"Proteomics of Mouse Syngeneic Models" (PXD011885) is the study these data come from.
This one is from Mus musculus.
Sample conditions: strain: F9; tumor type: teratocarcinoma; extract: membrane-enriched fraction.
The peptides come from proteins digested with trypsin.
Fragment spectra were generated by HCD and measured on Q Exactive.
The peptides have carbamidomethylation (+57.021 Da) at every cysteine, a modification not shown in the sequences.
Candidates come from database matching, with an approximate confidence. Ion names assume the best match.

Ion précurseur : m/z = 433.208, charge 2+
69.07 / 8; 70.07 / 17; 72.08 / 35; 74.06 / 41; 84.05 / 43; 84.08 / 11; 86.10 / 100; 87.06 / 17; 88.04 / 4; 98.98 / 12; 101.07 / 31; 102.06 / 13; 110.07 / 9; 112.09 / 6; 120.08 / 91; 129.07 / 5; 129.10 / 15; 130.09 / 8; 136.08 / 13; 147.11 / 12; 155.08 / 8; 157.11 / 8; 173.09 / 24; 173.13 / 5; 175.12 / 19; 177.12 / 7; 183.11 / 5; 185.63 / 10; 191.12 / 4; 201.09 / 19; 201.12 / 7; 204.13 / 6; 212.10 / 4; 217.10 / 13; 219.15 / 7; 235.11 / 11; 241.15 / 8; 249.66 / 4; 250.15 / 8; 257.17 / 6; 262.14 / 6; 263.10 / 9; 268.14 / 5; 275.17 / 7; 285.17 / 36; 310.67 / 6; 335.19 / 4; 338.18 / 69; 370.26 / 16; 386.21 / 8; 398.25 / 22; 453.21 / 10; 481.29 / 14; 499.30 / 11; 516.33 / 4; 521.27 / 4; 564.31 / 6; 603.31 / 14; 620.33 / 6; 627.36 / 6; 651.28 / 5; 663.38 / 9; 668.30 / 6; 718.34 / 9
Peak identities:
imm E-18	84.05
imm K-17	84.08
imm D	88.04
imm Q	101.07
imm E	102.06
imm F	120.08
y1-18	129.10
y1-17	130.09
y1	147.11
y2	204.13
a2	235.11
b2	263.10
y3	275.17
y6	603.31
y7	718.34
Possible peptides:
1. FDAEQAGK | firm, 99%
Modified residues: none
Theoretical neutral mass: 864.3977 Da
Organism: Mus musculus